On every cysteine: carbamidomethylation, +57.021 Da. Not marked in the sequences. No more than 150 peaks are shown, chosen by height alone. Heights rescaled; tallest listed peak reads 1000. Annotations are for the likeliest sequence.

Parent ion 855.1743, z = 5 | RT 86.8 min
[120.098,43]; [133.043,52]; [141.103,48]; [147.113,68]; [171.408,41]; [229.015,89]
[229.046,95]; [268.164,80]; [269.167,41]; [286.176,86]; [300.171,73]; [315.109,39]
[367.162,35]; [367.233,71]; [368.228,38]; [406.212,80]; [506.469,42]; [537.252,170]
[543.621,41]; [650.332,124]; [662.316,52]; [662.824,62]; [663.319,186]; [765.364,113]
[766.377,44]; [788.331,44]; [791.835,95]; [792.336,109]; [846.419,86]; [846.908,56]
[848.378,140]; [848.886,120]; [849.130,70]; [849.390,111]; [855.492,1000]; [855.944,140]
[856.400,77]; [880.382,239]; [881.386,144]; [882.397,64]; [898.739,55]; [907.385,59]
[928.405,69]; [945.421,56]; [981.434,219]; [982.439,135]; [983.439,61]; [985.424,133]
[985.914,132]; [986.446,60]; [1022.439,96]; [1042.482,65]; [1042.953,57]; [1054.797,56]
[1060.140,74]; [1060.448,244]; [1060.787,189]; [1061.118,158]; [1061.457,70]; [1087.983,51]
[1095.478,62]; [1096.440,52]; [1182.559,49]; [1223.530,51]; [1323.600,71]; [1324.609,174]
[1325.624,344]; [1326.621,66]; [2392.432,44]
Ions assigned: 147.113 = y_1, 406.212 = y_3, 537.252 = y_4, 650.332 = y_5, 765.364 = y_6, 880.382 = y_7, 981.434 = y_8, 1095.478 = y_18(2+), 300.171 = b_2, 1060.448 = b_8, 791.835 = b_13(2+), 848.378 = b_14(2+), 928.405 = b_15(2+), 985.424 = b_16(2+), 907.385 = b_22(3+), 1042.953 = y_17-H2O(2+), 133.043 = imm. C(cam), 792.336 = b_13(2+) isotope, 848.886 = b_14(2+) isotope, 849.390 = b_14(2+) 2nd isotope, 881.386 = y_7 isotope, 882.397 = y_7 2nd isotope, 982.439 = y_8 isotope, 983.439 = y_8 2nd isotope, 1061.457 = b_8 isotope
Candidate: IWCKDDQNPHSSNICNISCDKFLDDDLTDDIMCVK
Confidence: 90%
Mods: only the fixed ones
Molecular formula: C177H275N49O64S5
Matched intensity: 39%
Cleavages seen: 15 of 34
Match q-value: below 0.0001
Protein's organism: Bos taurus
Observed mass: 4270.835 Da

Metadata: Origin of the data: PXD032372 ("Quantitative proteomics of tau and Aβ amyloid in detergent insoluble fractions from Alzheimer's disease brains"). The sample material stems from Homo sapiens. Sample details: material: frontal cortex; clinical group: Alzheimer's disease. Protease: trypsin. MS instrument: Orbitrap Eclipse | fragmentation: HCD.